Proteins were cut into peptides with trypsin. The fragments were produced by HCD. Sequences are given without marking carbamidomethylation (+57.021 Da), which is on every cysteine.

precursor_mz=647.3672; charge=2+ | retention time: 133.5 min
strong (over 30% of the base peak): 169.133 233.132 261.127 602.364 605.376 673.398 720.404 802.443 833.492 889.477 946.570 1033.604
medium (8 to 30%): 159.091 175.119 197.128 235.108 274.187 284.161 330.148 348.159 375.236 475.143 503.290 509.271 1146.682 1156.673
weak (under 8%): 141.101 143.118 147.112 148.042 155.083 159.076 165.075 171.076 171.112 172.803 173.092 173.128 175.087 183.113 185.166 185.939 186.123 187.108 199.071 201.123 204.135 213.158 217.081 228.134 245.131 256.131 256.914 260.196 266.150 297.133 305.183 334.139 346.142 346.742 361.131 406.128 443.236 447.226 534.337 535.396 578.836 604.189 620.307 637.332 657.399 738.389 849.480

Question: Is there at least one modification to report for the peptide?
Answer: Yes. To be listed: oxidation on M1.

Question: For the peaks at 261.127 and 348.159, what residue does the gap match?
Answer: The step is 87.032; serine (S) has residue mass 87.032 and matches it.

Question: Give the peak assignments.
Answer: 175.119 is y1+ | 274.187 is y2+ | 534.337 is y4+ | 605.376 is y5+ | 720.404 is y6+ | 833.492 is y7+ | 946.570 is y8+ | 1033.604 is y9+ | 1146.682 is y10+ | 261.127 is b2+ | 348.159 is b3+ | 197.128 is b2-CH4SO+ | 284.161 is b3-CH4SO+ | 330.148 is b3-H2O+ | 443.236 is b4-H2O+ | 233.132 is a2+ | 173.128 is int LS-CO | 183.113 is int LS-H2O | 185.166 is int IV-CO | 201.123 is int LS | 213.158 is int IV | 334.139 is int DAF | 447.226 is int IDAF

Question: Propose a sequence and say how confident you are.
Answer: M[Oxidation]LSLIDAFIVR
Conf.: 99%

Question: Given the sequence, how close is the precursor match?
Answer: Against the calculated m/z of 647.3654, the error is +2.8 ppm.

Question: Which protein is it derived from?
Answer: Uncharacterized protein (AZI86_15170, A0A150WHI8, Bdellovibrio bacteriovorus), residues 198 to 208 (not unique: other genes encoding it, 3).

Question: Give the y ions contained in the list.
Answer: y1, y2, y4, y5, y6, y7, y8, y9 and y10.

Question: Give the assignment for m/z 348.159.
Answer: The peak at m/z 348.159 is b3+: the first 3 residues (MLS), charge 1+.